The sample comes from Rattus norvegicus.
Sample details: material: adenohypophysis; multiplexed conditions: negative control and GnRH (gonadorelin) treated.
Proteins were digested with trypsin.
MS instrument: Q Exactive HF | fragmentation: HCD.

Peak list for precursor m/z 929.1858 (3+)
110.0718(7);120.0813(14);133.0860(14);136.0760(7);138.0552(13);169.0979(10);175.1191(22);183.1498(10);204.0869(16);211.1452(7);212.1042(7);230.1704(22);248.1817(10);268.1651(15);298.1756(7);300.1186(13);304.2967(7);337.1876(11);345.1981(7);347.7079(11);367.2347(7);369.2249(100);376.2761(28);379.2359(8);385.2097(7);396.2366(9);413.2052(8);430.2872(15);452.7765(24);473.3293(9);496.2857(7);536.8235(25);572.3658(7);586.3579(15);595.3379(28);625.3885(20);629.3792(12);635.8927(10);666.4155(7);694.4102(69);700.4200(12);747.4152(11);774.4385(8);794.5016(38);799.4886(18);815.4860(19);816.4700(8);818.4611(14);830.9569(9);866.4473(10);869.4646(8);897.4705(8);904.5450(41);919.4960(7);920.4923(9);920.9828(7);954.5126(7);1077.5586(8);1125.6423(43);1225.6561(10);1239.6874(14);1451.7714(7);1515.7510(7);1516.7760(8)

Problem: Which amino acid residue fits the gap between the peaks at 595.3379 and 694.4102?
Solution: A difference of 99.0723 is observed; it matches valine (V), residue mass 99.0684.

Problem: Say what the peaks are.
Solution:
175.1191 → y1 +R
369.2249 → y3 +PP
629.3792 → y5 +FI
815.4860 → y7 +SV
1125.6423 → y10 +PNV
1239.6874 → y11 +N
1515.7510 → y13 +EM(ox)
345.1981 → b1 +(tmt)-D
595.3379 → b3 +LH
298.1756 → b3^2+
694.4102 → b4 +V
347.7079 → b4^2+
396.2366 → b5^2+ +P
904.5450 → b6 +I
452.7765 → b6^2+
536.8235 → b8^2+ +PA
586.3579 → b9^2+ +V
635.8927 → b10^2+ +V
700.4200 → b11^2+ +E
830.9569 → b13^2+ +M(ox)N
1451.7714 → y13-64
430.2872 → a2
666.4155 → a4
169.0979 → int PA
183.1498 → int PI-28
211.1452 → int PI
212.1042 → int NP
268.1651 → int PAV
367.2347 → int PAVV
379.2359 → int PIPA
110.0718 → imm(H)
120.0813 → imm(F)
230.1704 → intact tag

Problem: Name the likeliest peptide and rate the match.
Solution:
* (tmt)-DLHVPIPAVVEM(ox)NPNVSVFIPPR - near certain, 99%

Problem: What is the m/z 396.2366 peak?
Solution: At m/z 396.2366: b5^2+, corresponding to the first 5 residues (DLHVP), charge 2+.

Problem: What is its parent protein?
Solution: Igh-6 protein (Igh-6, Q569B3), residues 240 to 262 (other genes whose proteins hold it: 2).

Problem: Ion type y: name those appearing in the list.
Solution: y1, y3, y5, y7, y10, y11 and y13.

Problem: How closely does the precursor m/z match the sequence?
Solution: The computed m/z is 929.1806; the error is therefore +5.6 ppm.